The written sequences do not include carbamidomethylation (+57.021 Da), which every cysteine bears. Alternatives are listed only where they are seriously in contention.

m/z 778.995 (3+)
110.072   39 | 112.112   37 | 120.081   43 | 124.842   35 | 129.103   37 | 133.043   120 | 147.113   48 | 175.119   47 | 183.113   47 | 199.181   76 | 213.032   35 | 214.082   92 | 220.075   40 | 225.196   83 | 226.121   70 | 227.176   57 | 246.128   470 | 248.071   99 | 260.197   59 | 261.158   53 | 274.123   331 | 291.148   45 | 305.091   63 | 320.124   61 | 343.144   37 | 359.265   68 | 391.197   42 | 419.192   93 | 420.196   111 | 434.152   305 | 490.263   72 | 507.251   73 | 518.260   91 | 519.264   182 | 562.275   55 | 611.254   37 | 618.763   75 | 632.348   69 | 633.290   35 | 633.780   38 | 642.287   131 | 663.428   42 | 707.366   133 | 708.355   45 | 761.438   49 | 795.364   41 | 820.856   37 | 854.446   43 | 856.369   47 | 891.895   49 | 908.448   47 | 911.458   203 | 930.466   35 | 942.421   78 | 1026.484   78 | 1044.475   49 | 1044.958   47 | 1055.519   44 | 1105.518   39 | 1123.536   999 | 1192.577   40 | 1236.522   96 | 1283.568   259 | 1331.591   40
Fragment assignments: [(147.113, "y1"), (261.158, "y2"), (490.263, "y4"), (908.448, "y8"), (1055.519, "y9"), (1192.577, "y10"), (820.856, "y13++"), (856.369, "y14++"), (891.895, "y15++"), (942.421, "y16++"), (1044.475, "y18++"), (248.071, "b2"), (305.091, "b3"), (129.103, "y1-H2O"), (519.264, "y9-H2O++"), (434.152, "b4-H2O"), (220.075, "a2"), (391.197, "int. FTAA"), (110.072, "immonium H"), (120.081, "immonium F"), (133.043, "immonium C(cam)")]
Suggested sequence: SCGFTAACCQHFSSMLTQNK
Conf.: confident
Mods: only the fixed ones; Formula: C95H147N29O32S4; Monoisotopic mass: 2333.9650 Da; Cleavages seen: 12 of 19; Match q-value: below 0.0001; Observed mass: 2333.963 Da; Order not fixed by the main ion series: S1-C2, C8-Q10, S13-L16, T17-Q18
Probable co-eluting peptide: CLCPDGFSLSSTGR, charge 2, m/z 778.84; its peaks: y1 175.119, b2 274.123, y5 507.251, y7 707.366, y9 911.458, y10 1026.484, y11 1123.536, y12 1283.568

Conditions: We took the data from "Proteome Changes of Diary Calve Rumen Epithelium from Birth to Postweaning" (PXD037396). The biological source of the sample is Bos taurus. Cleavage enzyme: trypsin. The mass spectrometer used was Q Exactive HF, with HCD as the fragmentation method.